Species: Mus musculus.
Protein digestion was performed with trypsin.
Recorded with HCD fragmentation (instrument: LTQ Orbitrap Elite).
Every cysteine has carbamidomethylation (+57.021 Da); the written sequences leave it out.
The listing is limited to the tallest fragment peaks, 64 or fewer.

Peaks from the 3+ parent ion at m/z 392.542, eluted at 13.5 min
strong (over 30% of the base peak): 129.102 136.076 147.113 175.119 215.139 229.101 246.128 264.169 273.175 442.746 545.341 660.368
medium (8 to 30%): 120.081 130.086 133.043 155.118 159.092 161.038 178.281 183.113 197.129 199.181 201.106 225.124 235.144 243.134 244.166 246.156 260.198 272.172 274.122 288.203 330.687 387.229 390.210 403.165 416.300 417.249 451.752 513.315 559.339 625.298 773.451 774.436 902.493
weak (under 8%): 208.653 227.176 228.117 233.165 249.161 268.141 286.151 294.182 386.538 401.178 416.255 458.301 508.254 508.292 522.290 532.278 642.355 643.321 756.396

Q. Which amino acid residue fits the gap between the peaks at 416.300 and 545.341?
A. Gap: 129.041 | Match: glutamate (E) | Residue mass: 129.043

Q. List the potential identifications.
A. CIELDERLK - 99%

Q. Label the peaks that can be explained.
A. 129.10 (y1-H2O), 130.09 (y1-NH3), 133.04 (a1), 147.11 (y1), 208.65 (y3 2+), 215.14 (int(IE-CO)), 225.12 (int(IE-H2O)), 243.13 (int(IE)), 246.13 (a2), 260.20 (y2), 264.17 (y4-H2O 2+), 268.14 (int(ER-H2O)), 273.18 (y4 2+), 274.12 (b2), 286.15 (int(ER)), 330.69 (y5 2+), 386.54 (precursor-H2O 3+), 387.23 (y6 2+), 401.18 (int(DER)), 403.17 (b3), 416.30 (y3), 442.75 (y7-H2O 2+), 451.75 (y7 2+), 508.29 (y8 2+), 545.34 (y4), 642.36 (y5-H2O), 660.37 (y5), 773.45 (y6), 902.49 (y7)